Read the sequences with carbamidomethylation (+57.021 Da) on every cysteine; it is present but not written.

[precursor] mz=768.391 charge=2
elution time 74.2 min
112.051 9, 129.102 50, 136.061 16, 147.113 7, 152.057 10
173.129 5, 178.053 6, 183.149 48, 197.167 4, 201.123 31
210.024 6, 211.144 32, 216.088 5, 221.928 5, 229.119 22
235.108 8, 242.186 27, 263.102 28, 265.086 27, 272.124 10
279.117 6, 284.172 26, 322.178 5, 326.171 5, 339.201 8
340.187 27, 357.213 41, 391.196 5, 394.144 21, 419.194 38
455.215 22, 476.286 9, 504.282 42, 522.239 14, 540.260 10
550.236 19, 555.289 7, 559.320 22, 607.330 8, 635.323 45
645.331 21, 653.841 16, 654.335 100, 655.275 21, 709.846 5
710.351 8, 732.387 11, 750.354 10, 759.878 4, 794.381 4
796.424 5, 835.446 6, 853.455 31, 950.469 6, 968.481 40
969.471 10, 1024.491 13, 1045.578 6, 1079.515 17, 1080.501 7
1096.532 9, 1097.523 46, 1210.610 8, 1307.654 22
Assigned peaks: 147.113: y(1); 284.172: y(2); 555.289: y(5); 796.424: y(7); 853.455: y(8); 968.481: y(9); 1097.523: y(10); 1210.610: y(11); 1307.654: y(12); 654.335: y(12)²⁺; 229.119: b(2); 326.171: b(3); 129.102: y(1)-H2O; 835.446: y(8)-H2O; 950.469: y(9)-H2O; 1079.515: y(10)-H2O; 1080.501: y(10)-NH3; 540.260: y(10)-H2O²⁺; 645.331: y(12)-H2O²⁺; 709.846: y(13)-H2O²⁺; 201.123: a(2); 759.878: parent-NH3²⁺; 272.124: internal VGD; 322.178: internal EPI-H2O; 340.187: internal EPI; 455.215: internal PIEN(deam); 710.351: y(13)-H2O²⁺ 13C
What it could be:
1. VEPIEN(deam)GLQVGDHK [confident, 99%]
Modified residues: deamidation on N6
Theoretical neutral mass: 1534.7627 Da
Intensity explained: 47%
Measured neutral mass: 1534.767 Da
Residues whose order the peaks leave open: V1-E2, L8-Q9, V10-D12

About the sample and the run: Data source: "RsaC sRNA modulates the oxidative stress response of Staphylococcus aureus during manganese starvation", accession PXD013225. Organism of origin: Staphylococcus aureus. Recorded for this sample: material: cytoplasmic proteins; method: label-free nanoLC-MS/MS. The proteins had been digested by trypsin.